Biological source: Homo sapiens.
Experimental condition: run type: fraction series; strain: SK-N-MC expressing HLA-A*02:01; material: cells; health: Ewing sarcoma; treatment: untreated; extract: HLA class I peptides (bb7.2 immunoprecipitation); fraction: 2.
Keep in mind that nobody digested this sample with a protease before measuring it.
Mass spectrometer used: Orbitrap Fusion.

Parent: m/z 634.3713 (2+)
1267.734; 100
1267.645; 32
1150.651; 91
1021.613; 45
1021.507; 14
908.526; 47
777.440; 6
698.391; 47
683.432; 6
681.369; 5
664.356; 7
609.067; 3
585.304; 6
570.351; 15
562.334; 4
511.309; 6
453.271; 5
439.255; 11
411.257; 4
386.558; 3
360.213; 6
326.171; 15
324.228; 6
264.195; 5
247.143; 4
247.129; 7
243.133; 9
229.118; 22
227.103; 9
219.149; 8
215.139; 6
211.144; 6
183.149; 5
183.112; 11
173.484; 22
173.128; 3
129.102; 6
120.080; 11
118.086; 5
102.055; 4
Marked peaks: 102.06 (imm E), 118.09 (y1+), 183.15 (internal IP-CO), 211.14 (internal IP), 215.14 (internal LE-CO), 227.10 (internal PE), 229.12 (y2-H2O+), 243.13 (internal LE), 247.13 (y2+), 324.23 (internal IPI), 326.17 (internal PEV), 360.21 (y3+), 439.26 (internal PEVI), 453.27 (internal PILE), 511.31 (b9++), 570.35 (y5+), 585.30 (b5+), 681.37 (b6-NH3+), 683.43 (y6+), 698.39 (b6+), 777.44 (b7-H2O+), 908.53 (b8+), 1021.61 (b9+), 1150.65 (b10+), 1267.73 (precursor+)
Top candidate: KMPEVIPILEV (0.99)
Formula: C59H102N12O16S; Monoisotopic mass: 1266.7257 Da; Error: +1.8 ppm; Intensity explained: 78%; Bond coverage: 5 of 10; Species: Homo sapiens; Observed mass: 1266.728 Da